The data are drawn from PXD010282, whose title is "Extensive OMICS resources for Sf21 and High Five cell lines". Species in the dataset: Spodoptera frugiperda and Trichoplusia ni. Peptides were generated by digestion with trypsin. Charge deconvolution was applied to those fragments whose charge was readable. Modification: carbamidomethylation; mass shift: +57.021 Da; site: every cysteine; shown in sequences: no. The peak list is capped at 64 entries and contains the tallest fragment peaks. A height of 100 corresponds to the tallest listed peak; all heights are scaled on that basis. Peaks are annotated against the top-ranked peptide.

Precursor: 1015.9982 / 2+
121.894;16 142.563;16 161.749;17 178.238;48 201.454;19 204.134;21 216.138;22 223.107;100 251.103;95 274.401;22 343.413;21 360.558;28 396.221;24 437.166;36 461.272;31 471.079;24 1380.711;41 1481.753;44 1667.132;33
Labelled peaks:
204.134: y2 +GK
461.272: y5 +LGS
1380.711: y13
1481.753: y14 +T
251.103: b2 +SY
437.166: b4 +AD
223.107: a2
Best hit: SYADLTDQDLSTLFLGSGK [probable, 90%]
Modified residues: none
Chemical formula: C89H139N21O33
Calculated monoisotopic mass: 2029.9844 Da
Precursor error: -1.3 ppm
Protein's organism: Trichoplusia ni
Residues whose order the peaks leave open: S1-Y2, A3-D4, D7-F14, L15-S17, G18-K19